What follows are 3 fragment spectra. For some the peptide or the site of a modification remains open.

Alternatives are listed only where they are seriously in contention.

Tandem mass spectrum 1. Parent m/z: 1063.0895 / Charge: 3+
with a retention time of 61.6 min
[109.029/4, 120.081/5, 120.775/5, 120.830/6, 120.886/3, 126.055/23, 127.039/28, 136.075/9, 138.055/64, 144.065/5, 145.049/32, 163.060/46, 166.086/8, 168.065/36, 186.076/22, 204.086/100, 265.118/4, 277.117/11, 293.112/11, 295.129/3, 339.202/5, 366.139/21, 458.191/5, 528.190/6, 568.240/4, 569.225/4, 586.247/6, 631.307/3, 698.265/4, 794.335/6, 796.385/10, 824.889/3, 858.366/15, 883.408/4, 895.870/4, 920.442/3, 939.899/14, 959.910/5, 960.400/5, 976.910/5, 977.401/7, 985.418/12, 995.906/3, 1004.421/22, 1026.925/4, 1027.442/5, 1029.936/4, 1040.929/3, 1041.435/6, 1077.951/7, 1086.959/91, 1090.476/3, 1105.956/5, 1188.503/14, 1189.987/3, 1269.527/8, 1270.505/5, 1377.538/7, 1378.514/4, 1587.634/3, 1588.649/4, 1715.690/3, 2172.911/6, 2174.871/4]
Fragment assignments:
204.086 HexNAc
1086.959 Y1^2
138.055 HexNAc fragment
168.065 HexNAc-2H2O
186.076 HexNAc-H2O
366.139 HexHexNAc
1188.503 Y2^2
985.418 Y0^2
293.112 int. YE
277.117 y2-H2O
796.385 y6
136.075 imm(Y)
166.086 y1
1269.527 Y3^2
586.247 y4
528.190 Hex2HexNAc
2172.911 Y1
144.065 HexNAc fragment
458.191 y3
339.202 int. PIQ
120.081 imm(F)
698.265 b5
883.408 y7
265.118 int. YE-CO
569.225 b4
568.240 y4-H2O
295.129 y2
631.307 int. PIQYE
Suggested sequence: DC[+57.0215]RHEN[+1216.4229]TSSSPIQYEF with an M+1 precursor (0.90)
Molecular formula: C128H196N26O66S
Bonds covered: 8 of 15
Residues the ladder does not order: D1-H4, N6-S9, P11-I12

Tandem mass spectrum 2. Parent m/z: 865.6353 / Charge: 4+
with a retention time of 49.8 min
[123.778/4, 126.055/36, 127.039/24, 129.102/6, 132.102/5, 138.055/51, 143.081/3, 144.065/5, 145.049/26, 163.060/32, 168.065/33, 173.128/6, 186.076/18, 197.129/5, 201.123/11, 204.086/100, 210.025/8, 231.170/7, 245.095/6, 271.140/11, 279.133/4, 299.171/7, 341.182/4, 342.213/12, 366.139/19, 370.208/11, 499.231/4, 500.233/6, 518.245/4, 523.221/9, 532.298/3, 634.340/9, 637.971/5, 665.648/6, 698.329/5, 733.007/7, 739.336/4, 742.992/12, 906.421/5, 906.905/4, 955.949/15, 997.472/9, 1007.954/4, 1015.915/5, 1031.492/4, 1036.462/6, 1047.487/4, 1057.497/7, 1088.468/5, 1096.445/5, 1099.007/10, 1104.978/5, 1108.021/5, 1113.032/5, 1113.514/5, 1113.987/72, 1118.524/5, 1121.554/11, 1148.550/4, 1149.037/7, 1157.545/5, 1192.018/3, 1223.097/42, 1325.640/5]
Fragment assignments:
204.086 HexNAc
138.055 HexNAc fragment
1223.097 Y1^2
168.065 HexNAc-2H2O
366.139 HexHexNAc
186.076 HexNAc-H2O
955.949 b18^2
201.123 int. IS
1121.554 Y0^2
997.472 b19-H2O^2
231.170 y2
173.128 int. IS-CO
698.329 b13^2
132.102 y1
1088.468 b10
906.421 b17^2
144.065 HexNAc fragment
1047.487 b20-NH3^2
Suggested sequence: TC[+57.0215]ALHHSGHSPPISSQN[+1216.4229]VTVL with an M+1 precursor (0.90)
Molecular formula: C141H228N32O66S
Bonds covered: 6 of 20
Residues the ladder does not order: T1-S10, P11-I13, S14-N17

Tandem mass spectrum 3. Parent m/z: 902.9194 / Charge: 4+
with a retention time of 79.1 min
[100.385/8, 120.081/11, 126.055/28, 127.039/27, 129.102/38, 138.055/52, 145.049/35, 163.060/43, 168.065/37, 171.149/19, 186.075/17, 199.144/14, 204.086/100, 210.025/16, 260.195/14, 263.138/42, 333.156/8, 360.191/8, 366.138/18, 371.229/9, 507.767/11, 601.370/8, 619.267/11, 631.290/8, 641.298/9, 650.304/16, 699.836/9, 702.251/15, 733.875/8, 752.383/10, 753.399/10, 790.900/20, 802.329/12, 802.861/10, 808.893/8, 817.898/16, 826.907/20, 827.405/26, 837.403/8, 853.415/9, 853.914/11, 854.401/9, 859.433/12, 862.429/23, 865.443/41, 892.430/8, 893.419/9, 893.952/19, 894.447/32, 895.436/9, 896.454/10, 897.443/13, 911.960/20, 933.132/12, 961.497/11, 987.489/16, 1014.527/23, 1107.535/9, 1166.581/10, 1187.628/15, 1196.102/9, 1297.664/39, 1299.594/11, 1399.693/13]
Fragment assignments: no ion series assigned
Suggested sequence: no peptide assigned

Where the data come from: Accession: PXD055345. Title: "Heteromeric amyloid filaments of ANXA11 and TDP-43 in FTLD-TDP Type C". The analysed material came from Homo sapiens. Experimental condition: material: prefrontal cortex, sarkosyl-insoluble filament extract; clinical group: FTLD-TDP type C; extract: sarkosyl-insoluble, chymotrypsin digest; fraction: 1. The sample was digested using chymotrypsin. The peptide ions were fragmented by HCD; the mass spectrometer was Q Exactive Plus.